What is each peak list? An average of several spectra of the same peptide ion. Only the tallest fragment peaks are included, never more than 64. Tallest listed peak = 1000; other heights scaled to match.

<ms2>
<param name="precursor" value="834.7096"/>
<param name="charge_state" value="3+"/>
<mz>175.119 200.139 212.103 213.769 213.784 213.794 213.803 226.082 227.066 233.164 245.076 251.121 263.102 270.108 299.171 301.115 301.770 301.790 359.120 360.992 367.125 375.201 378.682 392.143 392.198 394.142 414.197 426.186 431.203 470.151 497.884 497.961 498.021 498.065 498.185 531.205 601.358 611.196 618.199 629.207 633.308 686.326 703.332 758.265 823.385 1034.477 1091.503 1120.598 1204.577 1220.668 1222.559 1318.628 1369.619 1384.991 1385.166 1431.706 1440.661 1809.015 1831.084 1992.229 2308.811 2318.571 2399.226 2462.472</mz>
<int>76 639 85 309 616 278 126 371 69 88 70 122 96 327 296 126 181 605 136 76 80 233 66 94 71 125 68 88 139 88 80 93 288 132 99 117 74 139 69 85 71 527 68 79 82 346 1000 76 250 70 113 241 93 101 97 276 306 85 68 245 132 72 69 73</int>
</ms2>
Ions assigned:
- 431.203: y(4)
- 686.326: y(7)
- 823.385: y(8)
- 1034.477: y(10)
- 1091.503: y(11)
- 1204.577: y(12)
- 1318.628: y(13)
- 1431.706: y(14)
- 531.205: b(5)
- 270.108: b(3)-18
- 629.207: b(6)-17
- 359.120: NED internal
- 375.201: FLN internal
- 392.143: EDF internal
- 392.198: MFL internal
- 394.142: DFM internal
- 426.186: FMF internal
Rank 1: GTENEDFMFLNLGPNHPSAHGAF 90%
Mods: none; Calculated mass: 2501.1070 Da; Cleavages seen: 9 of 22; Species: Escherichia coli

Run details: The sample was sourced from Escherichia coli. The fragmentation method was HCD.